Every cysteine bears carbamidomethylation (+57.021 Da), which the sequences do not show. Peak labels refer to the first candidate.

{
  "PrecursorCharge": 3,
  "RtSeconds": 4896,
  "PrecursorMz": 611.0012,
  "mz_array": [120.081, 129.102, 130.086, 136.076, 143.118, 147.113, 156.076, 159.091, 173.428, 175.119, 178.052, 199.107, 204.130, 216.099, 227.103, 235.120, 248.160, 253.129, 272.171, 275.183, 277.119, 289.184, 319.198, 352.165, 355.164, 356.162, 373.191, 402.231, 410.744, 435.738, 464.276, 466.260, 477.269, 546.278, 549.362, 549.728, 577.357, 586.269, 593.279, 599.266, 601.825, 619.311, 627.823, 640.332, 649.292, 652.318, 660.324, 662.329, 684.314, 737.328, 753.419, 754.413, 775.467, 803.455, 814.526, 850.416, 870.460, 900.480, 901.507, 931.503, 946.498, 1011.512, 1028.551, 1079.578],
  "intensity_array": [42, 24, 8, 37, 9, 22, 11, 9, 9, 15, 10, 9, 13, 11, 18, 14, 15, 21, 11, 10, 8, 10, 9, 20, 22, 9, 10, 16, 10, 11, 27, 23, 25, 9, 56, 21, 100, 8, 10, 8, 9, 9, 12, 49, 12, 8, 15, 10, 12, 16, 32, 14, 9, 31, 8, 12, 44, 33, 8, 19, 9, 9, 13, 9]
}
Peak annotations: y1 147.113; y2 248.160; y3 319.198; y5 477.269; y6 640.332; y7 753.419; y8 900.480; y9 1028.551; y11(2+) 627.823; b3(2+) 204.130; b4 464.276; b5 577.357; b5(2+) 289.184; b7 803.455; b7(2+) 402.231; b8 931.503; b8(2+) 466.260; y1-H2O 129.102; y1-NH3 130.086; y9-NH3 1011.512; y11-NH3(2+) 619.311; a5 549.362; int. PE-CO 199.107; int. PE 227.103; int. PEQ 355.164; imm. F 120.081; imm. Y 136.076
Matches: {"RLHGLPEQFLYGTATK": "99%"}
Chemical formula: C84H131N23O23
Intensity explained: 60%
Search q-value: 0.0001
Source protein: DNA topoisomerase 2-beta (TOP2B, Q02880)
Measured neutral mass: 1829.982 Da

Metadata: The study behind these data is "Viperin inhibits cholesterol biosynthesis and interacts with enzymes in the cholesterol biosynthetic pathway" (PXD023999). Organism of origin: Homo sapiens. The sample: strain: HEK293T; material: cells; genotype: 3x-FLAG-viperin overexpression; treatment: anti-FLAG pull-down; extract: anti-FLAG immunoprecipitation. Peptides were produced with trypsin as the protease. These are HCD spectra acquired on Orbitrap Fusion.